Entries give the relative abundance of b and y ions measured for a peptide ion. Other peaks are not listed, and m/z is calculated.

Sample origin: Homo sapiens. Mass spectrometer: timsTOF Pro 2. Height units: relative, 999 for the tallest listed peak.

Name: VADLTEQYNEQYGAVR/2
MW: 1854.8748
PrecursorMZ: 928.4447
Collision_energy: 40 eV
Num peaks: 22
274.187 204 y2
286.140 242 b3
345.224 699 y3
399.224 213 b4
402.246 427 y4
500.271 398 b5
565.309 543 y5
629.314 475 b6
693.368 699 y6
757.373 97 b7
822.410 233 y7
920.436 485 b8
936.453 281 y8
1034.479 97 b9
1099.517 999 y9
1163.521 97 b10
1227.575 378 y10
1291.580 223 b11
1356.618 97 y11
1457.666 107 y12
1511.665 107 b13
1681.770 97 b15

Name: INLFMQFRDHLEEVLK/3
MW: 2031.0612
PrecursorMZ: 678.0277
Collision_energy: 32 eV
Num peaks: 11
228.134 469 b2
341.218 374 b3
569.814 434 y9(2+)
617.350 226 y5
730.435 96 y6
772.888 174 b12(2+)
772.898 460 y12(2+)
846.432 434 y13(2+)
886.943 348 b14(2+)
902.974 825 y14(2+)
959.996 999 y15(2+)

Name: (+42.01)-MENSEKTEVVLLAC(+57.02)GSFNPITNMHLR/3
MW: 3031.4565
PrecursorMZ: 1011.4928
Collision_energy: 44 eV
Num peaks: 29
425.262 139 y3
491.269 777 y8(2+)
504.176 333 b4
548.290 166 y9(2+)
556.302 652 y4
595.274 513 b10(2+)
621.824 402 y10(2+)
651.816 139 b11(2+)
665.340 680 y11(2+)
708.358 153 b12(2+)
743.877 180 b13(2+)
771.393 999 y6
773.866 721 y13(2+)
809.385 166 y14(2+)
823.892 139 b14(2+)
884.477 638 y7
981.530 902 y8
1095.573 694 y9
1189.541 305 b10
1200.630 305 y21(2+)
1242.641 319 y10
1265.151 694 y22(2+)
1304.608 527 b23(2+)
1329.673 402 y11
1415.709 486 b12
1429.680 444 b25(2+)
1430.210 139 y25(2+)
1617.762 153 y14
1646.776 139 b14

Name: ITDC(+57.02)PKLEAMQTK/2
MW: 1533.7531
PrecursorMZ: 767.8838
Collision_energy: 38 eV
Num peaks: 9
376.219 400 y3
490.197 507 b4
507.260 323 y4
578.297 200 y5
707.339 999 y6
820.423 154 y7
957.471 154 b8
1045.571 845 y9
1159.549 154 b10